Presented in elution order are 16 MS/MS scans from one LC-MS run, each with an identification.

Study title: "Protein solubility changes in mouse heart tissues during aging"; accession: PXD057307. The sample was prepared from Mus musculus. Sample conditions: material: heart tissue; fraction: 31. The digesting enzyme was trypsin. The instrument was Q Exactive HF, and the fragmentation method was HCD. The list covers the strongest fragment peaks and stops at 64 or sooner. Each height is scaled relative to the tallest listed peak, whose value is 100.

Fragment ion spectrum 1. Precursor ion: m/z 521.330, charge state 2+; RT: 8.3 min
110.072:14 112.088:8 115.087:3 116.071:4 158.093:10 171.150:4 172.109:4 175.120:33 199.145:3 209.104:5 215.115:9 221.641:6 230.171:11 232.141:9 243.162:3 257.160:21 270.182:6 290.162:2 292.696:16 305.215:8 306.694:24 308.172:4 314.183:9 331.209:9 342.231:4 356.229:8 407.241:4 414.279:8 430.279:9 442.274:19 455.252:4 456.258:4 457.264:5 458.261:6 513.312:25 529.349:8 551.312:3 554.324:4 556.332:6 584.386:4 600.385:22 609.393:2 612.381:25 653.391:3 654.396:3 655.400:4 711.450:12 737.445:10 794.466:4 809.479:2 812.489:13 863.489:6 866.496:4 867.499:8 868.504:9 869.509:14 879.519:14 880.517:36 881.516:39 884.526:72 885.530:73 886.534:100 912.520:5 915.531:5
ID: [+304.2071]-HAVVVGR
Probability: 99%
Chemical formula: C40[13C]7H81N13[15N]2O11
Explained intensity: 31%
Order not shown by the fragments: none
Labelled peaks: y1 175.120, b2 513.312, b3 612.381, y6 600.385, b1 442.274, Imm-H 110.072, b4 711.450, y1-NH3 158.093, y2 232.141, y3-NH3 314.183, y2-NH3 215.115, y4 430.279, y3 331.209, b4 2+ 356.229, a1 414.279, intact tag 305.215, Imm-R-NH3 112.088, y5 529.349, int(AVV) 270.182, a3 584.386

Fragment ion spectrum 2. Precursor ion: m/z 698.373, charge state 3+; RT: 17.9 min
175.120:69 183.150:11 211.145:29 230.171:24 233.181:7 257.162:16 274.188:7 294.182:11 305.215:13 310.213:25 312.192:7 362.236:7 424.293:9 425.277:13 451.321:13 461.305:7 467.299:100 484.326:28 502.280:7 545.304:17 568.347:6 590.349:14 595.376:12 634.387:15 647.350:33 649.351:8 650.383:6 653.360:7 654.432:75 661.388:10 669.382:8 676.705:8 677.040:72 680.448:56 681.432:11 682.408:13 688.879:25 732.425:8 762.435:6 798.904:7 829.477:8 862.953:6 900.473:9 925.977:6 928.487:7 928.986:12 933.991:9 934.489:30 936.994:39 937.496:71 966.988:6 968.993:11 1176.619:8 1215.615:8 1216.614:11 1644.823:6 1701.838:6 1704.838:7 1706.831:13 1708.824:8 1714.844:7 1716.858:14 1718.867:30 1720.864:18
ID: [+304.2071]-GVEAARDNM[+15.9949]FSGSK[+304.2071]
Probability: 90%
Chemical formula: C76[13C]14H147N21[15N]4O29S
Explained intensity: 16%
Order not shown by the fragments: R6-D7, N8-M9, G12-S13
Labelled peaks: p-CH4SO 3+ 677.040, b3 590.349, y1 451.321, y4 682.408, intact tag 305.215, y3 595.376, b4 661.388, b5 732.425, y5 829.477, y13-NH3 1714.844, b1 362.236, b7 2+ 502.280, b2 461.305

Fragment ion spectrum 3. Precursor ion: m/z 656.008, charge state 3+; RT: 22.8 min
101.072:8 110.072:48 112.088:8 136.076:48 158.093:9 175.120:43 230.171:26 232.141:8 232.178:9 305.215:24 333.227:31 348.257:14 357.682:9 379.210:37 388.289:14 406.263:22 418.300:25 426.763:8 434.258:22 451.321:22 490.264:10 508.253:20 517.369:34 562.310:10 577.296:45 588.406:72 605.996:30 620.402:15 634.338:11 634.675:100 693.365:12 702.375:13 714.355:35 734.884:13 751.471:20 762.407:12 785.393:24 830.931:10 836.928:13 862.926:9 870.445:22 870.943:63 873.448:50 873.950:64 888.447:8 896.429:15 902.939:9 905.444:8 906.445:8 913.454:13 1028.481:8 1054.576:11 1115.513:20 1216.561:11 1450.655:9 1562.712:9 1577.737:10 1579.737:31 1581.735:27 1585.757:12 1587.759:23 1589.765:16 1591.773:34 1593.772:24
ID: [+304.2071]-EM[+15.9949]ANMK[+304.2071]EEFGR
Probability: 85%
Next best: [+304.2071]-EMANM[+15.9949]K[+304.2071]EEFGR (5%)
Chemical formula: C71[13C]14H138N18[15N]4O26S2
Explained intensity: 22%
Order not shown by the fragments: A3-E7
Labelled peaks (best match): p-CH4SO 3+ 634.675, y1 175.120, y3 379.210, intact tag 305.215, a1 406.263, b1 434.258, y4 508.253, b4-CH4SO 702.375, y9 2+ 693.365, y1-NH3 158.093, Imm-R-NH3 112.088, y2 232.141
Probable co-eluting peptide: [+304.2071]-LVAYTSDQAHSSVER (3+, m/z 656.35): y4 490.264, b2 517.369, y5 577.296, b3 588.406, y6 714.355, b4 751.471, y7 785.393, y8 913.454, y9 1028.481, b7 1054.576, y10 1115.513, y11 1216.561, y13 1450.655

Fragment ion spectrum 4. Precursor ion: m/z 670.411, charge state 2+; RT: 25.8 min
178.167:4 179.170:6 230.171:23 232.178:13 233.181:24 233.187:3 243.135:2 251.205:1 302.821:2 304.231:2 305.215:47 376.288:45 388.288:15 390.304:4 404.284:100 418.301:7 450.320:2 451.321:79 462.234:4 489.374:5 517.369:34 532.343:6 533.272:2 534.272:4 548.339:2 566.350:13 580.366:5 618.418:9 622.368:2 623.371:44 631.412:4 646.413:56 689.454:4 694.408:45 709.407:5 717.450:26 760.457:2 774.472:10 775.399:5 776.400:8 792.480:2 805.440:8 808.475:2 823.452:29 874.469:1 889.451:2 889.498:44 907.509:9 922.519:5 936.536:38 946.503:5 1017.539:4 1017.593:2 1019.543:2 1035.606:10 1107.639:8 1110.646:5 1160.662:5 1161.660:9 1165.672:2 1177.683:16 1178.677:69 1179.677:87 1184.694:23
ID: [+304.2071]-VLEAGDK[+304.2071]
Probability: 99%
Chemical formula: C47[13C]14H104N10[15N]4O18
Explained intensity: 60%
Order not shown by the fragments: none
Labelled peaks: b1 404.284, y1 451.321, b3 646.413, intact tag 305.215, a1 376.288, y4 694.408, b6 889.498, y3 623.371, y6 936.536, b2 517.369, y5 823.452, b4 717.450, y2 566.350, b5 774.472, a3 618.418, y5-H2O 805.440, a2 489.374, a4 689.454, int(LE) 243.135, y2-H2O 548.339

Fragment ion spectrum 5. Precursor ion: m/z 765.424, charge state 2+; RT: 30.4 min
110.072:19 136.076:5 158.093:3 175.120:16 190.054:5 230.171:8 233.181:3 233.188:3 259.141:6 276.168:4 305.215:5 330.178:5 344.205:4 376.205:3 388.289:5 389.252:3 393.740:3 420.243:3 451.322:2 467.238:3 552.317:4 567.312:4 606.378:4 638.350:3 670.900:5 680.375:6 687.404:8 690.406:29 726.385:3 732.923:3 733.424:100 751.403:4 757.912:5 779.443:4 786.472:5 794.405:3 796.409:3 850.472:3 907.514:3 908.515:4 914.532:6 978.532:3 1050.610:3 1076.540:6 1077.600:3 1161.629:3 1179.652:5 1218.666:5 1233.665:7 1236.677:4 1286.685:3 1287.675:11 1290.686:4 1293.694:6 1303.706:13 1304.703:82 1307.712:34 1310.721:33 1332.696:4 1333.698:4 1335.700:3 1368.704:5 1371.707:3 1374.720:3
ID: [+42.0106]-M[+15.9949]EK[+304.2071]VQYLTR
Probability: 90%
Chemical formula: C61[13C]7H113N15[15N]2O20S
Explained intensity: 37%
Order not shown by the fragments: none
Labelled peaks: p-CH4SO 2+ 733.424, y1 175.120, b3-CH4SO 687.404, b5-CH4SO 914.532, y2-NH3 259.141, y5 680.375, intact tag 305.215, b4-CH4SO 786.472, Imm-Y 136.076, y8 2+ 670.900, b1 190.054, y6 779.443, b7-H2O 1236.677, y7 2+ 606.378, y4 552.317, b3 751.403, y2 276.168, y1-NH3 158.093, b6-CH4SO 1077.600, y3 389.252, b5 978.532, b4 850.472

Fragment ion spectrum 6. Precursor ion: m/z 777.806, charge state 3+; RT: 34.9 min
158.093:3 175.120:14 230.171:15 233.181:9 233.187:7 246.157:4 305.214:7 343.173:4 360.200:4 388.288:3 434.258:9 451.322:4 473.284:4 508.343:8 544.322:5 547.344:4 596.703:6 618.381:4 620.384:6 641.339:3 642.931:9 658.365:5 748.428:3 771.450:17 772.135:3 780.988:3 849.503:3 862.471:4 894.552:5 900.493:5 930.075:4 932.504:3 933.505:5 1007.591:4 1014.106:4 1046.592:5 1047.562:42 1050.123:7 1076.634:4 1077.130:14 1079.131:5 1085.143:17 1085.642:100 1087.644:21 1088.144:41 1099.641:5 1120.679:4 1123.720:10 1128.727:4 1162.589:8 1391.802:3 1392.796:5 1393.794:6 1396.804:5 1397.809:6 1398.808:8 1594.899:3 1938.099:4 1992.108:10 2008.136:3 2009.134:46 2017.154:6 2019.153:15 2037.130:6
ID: [+304.2071]-K[+304.2071]K[+304.2071]DFELNALNAR
Probability: 99%
Chemical formula: C86[13C]21H178N22[15N]6O28
Explained intensity: 25%
Order not shown by the fragments: none
Labelled peaks: y9 1047.562, y7 771.450, y1 175.120, b3 2+ 642.931, y10 1162.589, intact tag 305.214, y8 900.493, y6 658.365, y5 544.322, b7 2+ 894.552, b8 2+ 930.075, y2 246.157, y3 360.200, y3-NH3 343.173, y4 473.284, y1-NH3 158.093, y6-NH3 641.339, y11 1594.899, b5 2+ 780.988, p-NH3 3+ 772.135

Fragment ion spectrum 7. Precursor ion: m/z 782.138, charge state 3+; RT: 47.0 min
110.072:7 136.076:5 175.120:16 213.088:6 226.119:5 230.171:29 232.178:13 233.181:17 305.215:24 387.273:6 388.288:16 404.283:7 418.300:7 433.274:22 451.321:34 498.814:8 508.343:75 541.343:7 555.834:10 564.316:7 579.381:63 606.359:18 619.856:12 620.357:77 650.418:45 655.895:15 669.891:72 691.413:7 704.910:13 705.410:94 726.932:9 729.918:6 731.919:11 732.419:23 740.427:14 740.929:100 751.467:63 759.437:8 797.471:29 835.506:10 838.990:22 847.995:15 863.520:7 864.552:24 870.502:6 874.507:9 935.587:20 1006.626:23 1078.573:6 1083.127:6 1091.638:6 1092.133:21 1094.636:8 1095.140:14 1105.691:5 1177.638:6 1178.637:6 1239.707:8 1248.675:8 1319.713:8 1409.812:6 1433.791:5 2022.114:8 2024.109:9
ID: [+304.2071]-QMK[+304.2071]NEVAALTAAGK[+304.2071]
Probability: 99%
Chemical formula: C84[13C]21H181N21[15N]6O29S
Explained intensity: 70%
Order not shown by the fragments: none
Labelled peaks: b8 2+ 740.929, b7 2+ 705.410, b5 2+ 620.357, y2 508.343, b6 2+ 669.891, y3 579.381, y5 751.467, y4 650.418, y1 451.321, b9 2+ 797.471, y6 864.552, intact tag 305.215, b8-NH3 2+ 732.419, y8 1006.626, b1 433.274, b10-H2O 2+ 838.990, y7 935.587, b10 2+ 847.995, b8-H2O 2+ 731.919, b4 2+ 555.834, b11-H2O 2+ 874.507, b3 2+ 498.814, b5 1239.707, b2 564.316, b7 1409.812, y9 1105.691

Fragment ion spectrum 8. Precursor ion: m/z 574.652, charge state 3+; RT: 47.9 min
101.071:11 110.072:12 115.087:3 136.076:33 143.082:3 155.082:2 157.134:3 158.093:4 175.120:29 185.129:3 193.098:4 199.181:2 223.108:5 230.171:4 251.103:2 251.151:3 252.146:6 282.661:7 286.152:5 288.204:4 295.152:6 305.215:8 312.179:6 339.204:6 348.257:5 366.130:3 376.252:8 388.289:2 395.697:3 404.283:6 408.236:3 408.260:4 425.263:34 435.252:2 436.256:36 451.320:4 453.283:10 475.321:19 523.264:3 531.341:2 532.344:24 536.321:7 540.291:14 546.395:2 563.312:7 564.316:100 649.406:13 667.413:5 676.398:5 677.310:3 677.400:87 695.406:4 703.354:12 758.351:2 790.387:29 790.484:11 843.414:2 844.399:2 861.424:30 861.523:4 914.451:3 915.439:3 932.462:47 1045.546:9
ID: [+304.2071]-MQLLAASYDLHR
Probability: 99%
Chemical formula: C70[13C]7H125N19[15N]2O21S
Explained intensity: 80%
Order not shown by the fragments: none
Labelled peaks: b2 564.316, b3 677.400, y8 932.462, b1 436.256, y3 425.263, Imm-Y 136.076, y7 861.424, y1 175.120, y6 790.387, y4 540.291, a3 649.406, Imm-H 110.072, y5 703.354, Imm-Q 101.071, b4 790.484, y9 1045.546, intact tag 305.215, a2 536.321, y2 312.179, y2-NH3 295.152, int(SY-CO) 223.108, a1 408.260, b5 861.523, y1-NH3 158.093, y8-H2O 914.451, int(LH) 251.151, int(SYD) 366.130, int(LA) 185.129, int(AA-CO) 115.087, y3-NH3 408.236, int(LA-CO) 157.134, y6 2+ 395.697, y8-NH3 915.439, y4-NH3 523.264, int(AA) 143.082, y7-H2O 843.414, int(SY) 251.103, y7-NH3 844.399

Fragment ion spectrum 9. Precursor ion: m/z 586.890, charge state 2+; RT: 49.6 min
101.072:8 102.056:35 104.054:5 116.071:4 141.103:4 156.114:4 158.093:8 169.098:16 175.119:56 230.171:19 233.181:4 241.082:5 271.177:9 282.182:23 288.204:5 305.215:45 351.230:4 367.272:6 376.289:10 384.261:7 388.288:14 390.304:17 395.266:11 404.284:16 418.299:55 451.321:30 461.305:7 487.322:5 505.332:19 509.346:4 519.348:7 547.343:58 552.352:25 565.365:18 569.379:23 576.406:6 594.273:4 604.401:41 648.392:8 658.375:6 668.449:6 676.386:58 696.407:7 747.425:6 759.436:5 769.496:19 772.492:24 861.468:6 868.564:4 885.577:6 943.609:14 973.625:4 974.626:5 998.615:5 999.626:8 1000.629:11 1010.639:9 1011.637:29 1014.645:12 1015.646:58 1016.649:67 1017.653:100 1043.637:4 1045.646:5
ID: [+304.2071]-VTVPALLR
Probability: 99%
Chemical formula: C48[13C]7H98N12[15N]2O13
Explained intensity: 32%
Order not shown by the fragments: P4-A5
Labelled peaks: y1 175.119, intact tag 305.215, b3 604.401, y5-NH3 552.352, b5 772.492, int(PAL) 282.182, y5 569.379, b2 505.332, y7 769.496, b1 404.284, int(PALL) 395.266, a1 376.289, y2-NH3 271.177, y1-NH3 158.093, y3-NH3 384.261, b6 885.577, y6 668.449, a3 576.406, y2 288.204, b2-H2O 487.322

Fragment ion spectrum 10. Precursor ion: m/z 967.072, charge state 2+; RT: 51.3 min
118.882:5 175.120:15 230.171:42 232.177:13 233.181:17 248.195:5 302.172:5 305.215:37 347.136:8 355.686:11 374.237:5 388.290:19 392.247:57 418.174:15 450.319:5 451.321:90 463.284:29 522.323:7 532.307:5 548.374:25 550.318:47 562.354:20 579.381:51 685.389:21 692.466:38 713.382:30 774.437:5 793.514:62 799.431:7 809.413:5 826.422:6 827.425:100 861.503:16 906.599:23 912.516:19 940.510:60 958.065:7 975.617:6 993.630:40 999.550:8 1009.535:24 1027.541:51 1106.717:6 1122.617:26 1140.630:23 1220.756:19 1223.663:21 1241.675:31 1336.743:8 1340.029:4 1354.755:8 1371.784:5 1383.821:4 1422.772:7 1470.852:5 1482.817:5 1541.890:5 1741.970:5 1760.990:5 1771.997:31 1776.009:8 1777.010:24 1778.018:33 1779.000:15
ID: [+304.2071]-SASYNLSLTLQK[+304.2071]
Probability: 99%
Chemical formula: C74[13C]14H147N17[15N]4O26
Explained intensity: 74%
Order not shown by the fragments: none
Labelled peaks: b5 827.425, y1 451.321, y4 793.514, b6 940.510, b1 392.247, b7 1027.541, y2 579.381, b3 550.318, y6 993.630, y3 692.466, intact tag 305.215, b9 1241.675, b4 713.382, b2 463.284, b8-H2O 1122.617, b7-H2O 1009.535, b8 1140.630, y5 906.599, a4 685.389, b9-H2O 1223.663, y2-NH3 562.354, y8 1220.756, a6 912.516, b10-H2O 1336.743, a7 999.550, b10 1354.755, a5 799.431, p-H2O 2+ 958.065, a3 522.323, y6-H2O 975.617, y7 1106.717, y10 1470.852, y11 1541.890, b11 1482.817, b3-H2O 532.307, int(SLT) 302.172, b5-H2O 809.413, y9 1383.821

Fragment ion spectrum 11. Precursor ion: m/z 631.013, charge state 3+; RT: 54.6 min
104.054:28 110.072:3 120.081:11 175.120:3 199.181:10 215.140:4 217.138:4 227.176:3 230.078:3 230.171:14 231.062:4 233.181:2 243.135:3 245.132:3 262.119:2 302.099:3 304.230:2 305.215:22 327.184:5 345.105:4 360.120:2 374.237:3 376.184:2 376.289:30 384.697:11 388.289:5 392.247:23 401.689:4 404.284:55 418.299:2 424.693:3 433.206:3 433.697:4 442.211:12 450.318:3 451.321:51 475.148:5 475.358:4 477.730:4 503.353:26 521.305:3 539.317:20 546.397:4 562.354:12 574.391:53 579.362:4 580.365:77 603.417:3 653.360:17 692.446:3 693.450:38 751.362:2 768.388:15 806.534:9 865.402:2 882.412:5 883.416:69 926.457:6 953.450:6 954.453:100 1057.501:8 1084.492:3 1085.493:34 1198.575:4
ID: [+304.2071]-SFNDDAMLIEK[+304.2071]
Probability: 99%
Chemical formula: C71[13C]14H137N15[15N]4O26S
Explained intensity: 67%
Order not shown by the fragments: none
Labelled peaks: b6 954.453, y2 580.365, b5 883.416, y1 451.321, y3 693.450, b7 1085.493, Imm-M 104.054, b1 392.247, intact tag 305.215, b2 539.317, b3 653.360, b4 768.388, y2-H2O 562.354, Imm-F 120.081, int(LI-CO) 199.181, y4 806.534, a7 1057.501, a6 926.457, int(ML-CO) 217.138, int(IE-CO) 215.140, b8 1198.575, int(DD) 231.062, int(NDD) 345.105, b2-H2O 521.305, int(IE) 243.135, int(ML) 245.132, int(DDA) 302.099, int(LI) 227.176, int(ND) 230.078, b5-H2O 865.402, int(FN) 262.119, b4-NH3 751.362

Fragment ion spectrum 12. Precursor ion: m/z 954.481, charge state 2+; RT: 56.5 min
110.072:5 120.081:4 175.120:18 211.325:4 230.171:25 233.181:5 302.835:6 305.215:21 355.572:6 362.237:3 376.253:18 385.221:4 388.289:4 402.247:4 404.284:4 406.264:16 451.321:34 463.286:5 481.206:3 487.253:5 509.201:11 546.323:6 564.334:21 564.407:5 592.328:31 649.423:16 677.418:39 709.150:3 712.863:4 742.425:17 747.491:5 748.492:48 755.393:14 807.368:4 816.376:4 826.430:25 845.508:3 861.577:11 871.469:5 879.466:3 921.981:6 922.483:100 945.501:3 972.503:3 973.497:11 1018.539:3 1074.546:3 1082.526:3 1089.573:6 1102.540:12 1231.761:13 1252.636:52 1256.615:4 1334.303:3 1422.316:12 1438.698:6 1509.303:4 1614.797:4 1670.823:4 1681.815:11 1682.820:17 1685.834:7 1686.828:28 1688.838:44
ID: [+304.2071]-TADYAFEM[+15.9949]AVSNIR
Probability: 99%
Chemical formula: C77[13C]7H131N19[15N]2O27S
Explained intensity: 46%
Order not shown by the fragments: A2-D3, M8-S11, N12-I13
Labelled peaks: p-CH4SO 2+ 922.483, y11-CH4SO 1252.636, b3 592.328, b5 826.430, a3 564.334, intact tag 305.215, y1 175.120, y7-CH4SO 742.425, b1 406.264, b4 755.393, b7 1102.540, b6 973.497, y10-CH4SO 1089.573, y13-CH4SO 1438.698, y8-CH4SO 871.469, y3-NH3 385.221, Imm-F 120.081, y3 402.247, b9-CH4SO 1256.615, y9-CH4SO 1018.539, y9 1082.526, a7 1074.546, a6 945.501
Probable co-eluting peptide: [+304.2071]-ASTLPATTLPSLK[+304.2071] (2+, m/z 954.59): y1 451.321, b2 463.286, y2 564.407, b4 677.418, y4 748.492, b6 845.508, y5 861.577, y9 1231.761

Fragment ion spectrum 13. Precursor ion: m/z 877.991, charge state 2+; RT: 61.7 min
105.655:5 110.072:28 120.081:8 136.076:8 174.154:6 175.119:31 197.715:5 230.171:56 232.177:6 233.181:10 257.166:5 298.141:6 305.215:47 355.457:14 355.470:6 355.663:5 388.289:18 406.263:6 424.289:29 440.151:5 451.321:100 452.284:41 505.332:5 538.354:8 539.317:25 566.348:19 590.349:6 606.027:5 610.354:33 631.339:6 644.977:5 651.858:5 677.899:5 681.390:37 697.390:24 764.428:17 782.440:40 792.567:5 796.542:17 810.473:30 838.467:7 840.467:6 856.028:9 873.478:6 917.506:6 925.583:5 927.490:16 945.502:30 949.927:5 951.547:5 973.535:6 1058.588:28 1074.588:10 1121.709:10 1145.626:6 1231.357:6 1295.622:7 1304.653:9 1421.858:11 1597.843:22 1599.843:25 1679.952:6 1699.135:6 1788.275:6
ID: [+304.2071]-FSAATYLMDK[+304.2071]
Probability: 99%
Chemical formula: C68[13C]14H129N13[15N]4O22S
Explained intensity: 58%
Order not shown by the fragments: none
Labelled peaks: y1 451.321, intact tag 305.215, b1 452.284, b5 782.440, b4 681.390, b3 610.354, y4 810.473, b6 945.502, a1 424.289, b7 1058.588, b2 539.317, y3 697.390, y2 566.348, b5-H2O 764.428, b6-H2O 927.490, y6 1074.588, b9 1304.653, Imm-F 120.081, Imm-Y 136.076, y5 973.535, y7 1145.626, a6 917.506

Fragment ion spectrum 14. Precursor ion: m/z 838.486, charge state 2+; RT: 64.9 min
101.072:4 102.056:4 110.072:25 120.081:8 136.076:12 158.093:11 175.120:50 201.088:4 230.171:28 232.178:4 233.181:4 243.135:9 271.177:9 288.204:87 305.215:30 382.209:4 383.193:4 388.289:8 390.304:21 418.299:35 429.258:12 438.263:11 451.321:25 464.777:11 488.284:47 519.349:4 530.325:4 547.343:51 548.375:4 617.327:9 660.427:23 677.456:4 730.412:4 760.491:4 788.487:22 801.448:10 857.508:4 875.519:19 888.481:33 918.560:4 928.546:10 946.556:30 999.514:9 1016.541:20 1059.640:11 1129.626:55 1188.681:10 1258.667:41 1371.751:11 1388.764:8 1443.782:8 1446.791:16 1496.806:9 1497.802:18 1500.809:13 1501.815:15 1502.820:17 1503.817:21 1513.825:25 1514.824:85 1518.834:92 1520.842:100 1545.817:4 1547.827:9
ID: [+304.2071]-LELQSALEAEIR
Probability: 99%
Chemical formula: C67[13C]7H127N17[15N]2O24
Explained intensity: 53%
Order not shown by the fragments: A9-E10
Labelled peaks: y2 288.204, y10 1129.626, b2 547.343, y1 175.120, y4 488.284, y11 1258.667, b1 418.299, y8 888.481, intact tag 305.215, b6 946.556, b3 660.427, b4 788.487, a1 390.304, y9 1016.541, b5 875.519, y1-NH3 158.093, b7 1059.640, b6-H2O 928.546, y7 801.448, b8 1188.681, y9-NH3 999.514, y5 617.327, int(EL) 243.135, y2-NH3 271.177, b10 1388.764, y6 730.412, a2 519.349, Imm-Q 101.072, b5-H2O 857.508, a4 760.491, Imm-E 102.056, int(EA) 201.088, a6 918.560

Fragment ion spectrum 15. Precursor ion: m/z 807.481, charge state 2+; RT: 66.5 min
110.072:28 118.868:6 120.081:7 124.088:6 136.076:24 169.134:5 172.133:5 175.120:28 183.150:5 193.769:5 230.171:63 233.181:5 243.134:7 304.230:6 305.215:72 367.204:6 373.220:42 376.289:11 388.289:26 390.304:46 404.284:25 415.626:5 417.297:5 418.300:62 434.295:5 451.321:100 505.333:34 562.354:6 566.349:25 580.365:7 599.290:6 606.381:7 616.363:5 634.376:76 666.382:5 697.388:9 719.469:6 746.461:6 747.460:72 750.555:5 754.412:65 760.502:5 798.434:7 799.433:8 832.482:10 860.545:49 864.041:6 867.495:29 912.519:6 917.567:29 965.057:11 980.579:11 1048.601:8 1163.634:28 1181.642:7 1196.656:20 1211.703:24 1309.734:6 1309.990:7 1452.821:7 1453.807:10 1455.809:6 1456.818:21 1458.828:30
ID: [+304.2071]-ISELLGMDK[+304.2071]
Probability: 99%
Chemical formula: C59[13C]14H126N12[15N]4O21S
Explained intensity: 60%
Order not shown by the fragments: none
Labelled peaks: y1 451.321, b3 634.376, b4 747.460, intact tag 305.215, y4 754.412, b1 418.300, b5 860.545, a1 390.304, b2 505.333, y5 867.495, b6 917.567, b8 1163.634, y2 566.349, y8 1196.656, y6 980.579, y3 697.388, b7 1048.601, a3 606.381, int(EL) 243.134, a4 719.469, y1-NH3 434.295, b3-H2O 616.363

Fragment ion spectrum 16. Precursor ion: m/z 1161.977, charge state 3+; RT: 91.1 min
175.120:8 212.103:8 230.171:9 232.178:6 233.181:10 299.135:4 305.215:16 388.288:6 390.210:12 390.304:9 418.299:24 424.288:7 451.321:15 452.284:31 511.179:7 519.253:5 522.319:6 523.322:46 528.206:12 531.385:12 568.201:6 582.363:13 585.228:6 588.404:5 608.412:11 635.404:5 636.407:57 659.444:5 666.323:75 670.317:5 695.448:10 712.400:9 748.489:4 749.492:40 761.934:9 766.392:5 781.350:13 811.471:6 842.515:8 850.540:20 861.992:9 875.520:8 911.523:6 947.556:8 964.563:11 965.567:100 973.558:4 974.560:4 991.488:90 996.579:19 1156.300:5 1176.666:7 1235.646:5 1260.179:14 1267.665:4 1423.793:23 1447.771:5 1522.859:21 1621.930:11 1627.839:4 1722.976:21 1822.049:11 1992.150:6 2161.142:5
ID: [+304.2071]-FAILTDPNSNDGLVTVVK[+304.2071]PIDFETNR
Probability: 99%
Chemical formula: C144[13C]14H253N35[15N]4O48
Explained intensity: 77%
Order not shown by the fragments: P7-N8, S9-D11, G12-L13, P19-I20, T24-N25
Labelled peaks: b6 965.567, y8 991.488, y5 666.323, b3 636.407, b2 523.322, b4 749.492, b1 452.284, y9 1423.793, y12 1722.976, y10 1522.859, b5 850.540, y15 2+ 996.579, intact tag 305.215, y20 2+ 1260.179, y6 781.350, int(PNSND) 528.206, y3 390.210, a3 608.412, y11 1621.930, y13 1822.049, y10 2+ 761.934, y12 2+ 861.992, y9 2+ 712.400, y1 175.120, b6-H2O 947.556, int(PN) 212.103, b8 1176.666, a1 424.288, y15 1992.150, int(PNSNDG) 585.228, y13 2+ 911.523, y11 2+ 811.471, y4 519.253, p-NH3 3+ 1156.300, int(PNS) 299.135